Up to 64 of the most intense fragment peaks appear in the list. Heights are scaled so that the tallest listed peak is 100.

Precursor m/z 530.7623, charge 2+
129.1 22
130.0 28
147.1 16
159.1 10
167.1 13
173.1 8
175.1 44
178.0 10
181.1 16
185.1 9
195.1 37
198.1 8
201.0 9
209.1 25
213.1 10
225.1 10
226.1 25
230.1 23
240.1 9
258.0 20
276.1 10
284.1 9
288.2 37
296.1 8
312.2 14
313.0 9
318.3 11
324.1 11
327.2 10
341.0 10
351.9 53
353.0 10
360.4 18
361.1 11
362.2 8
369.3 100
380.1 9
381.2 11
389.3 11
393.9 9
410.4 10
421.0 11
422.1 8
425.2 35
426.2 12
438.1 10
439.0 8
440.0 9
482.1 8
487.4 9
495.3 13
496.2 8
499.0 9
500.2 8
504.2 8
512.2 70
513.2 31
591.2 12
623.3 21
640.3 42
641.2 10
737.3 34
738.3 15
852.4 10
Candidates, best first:
1. [Ammonia-loss]-QPDPQSHLR (confidence 0.99)
PTMs: ammonia loss on the N-terminus
Calculated mass: 1059.5098 Da
Protein match: Calpastatin (Cast, P27321)
Observed mass: 1059.510 Da
Order taken from the database: Q1-P2
Fragment assignments:
- y1 +R, 175.1
- y2 +L, 288.2
- y3 +H, 425.2
- y4 +S, 512.2
- y5 +Q, 640.3
- y6 +P, 737.3
- y6 2+, 369.3
- y7 +D, 852.4
- b2 +[Ammonia-loss]-QP, 209.1
- b3 +D, 324.1
- b4 +P, 421.0
- y4-NH3, 495.3
- y5-NH3, 623.3
- a2, 181.1
- a3, 296.1
- y3 isotope, 426.2
- y4 isotope, 513.2
- y5 isotope, 641.2
- y6 isotope, 738.3

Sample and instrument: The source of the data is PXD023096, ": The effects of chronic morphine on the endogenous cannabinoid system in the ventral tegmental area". In terms of species, the sample is from Rattus norvegicus. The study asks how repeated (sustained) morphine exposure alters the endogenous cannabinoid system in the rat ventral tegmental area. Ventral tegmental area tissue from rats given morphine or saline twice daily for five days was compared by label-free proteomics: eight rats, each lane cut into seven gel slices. Conditions of this sample: strain: Sprague Dawley; material: ventral tegmental area tissue; extract: RIPA lysate, SDS-PAGE in-gel trypsin digest. MS instrument: Orbitrap Fusion Lumos. Low-resolution MS/MS; allow 0.5 m/z on fragment masses.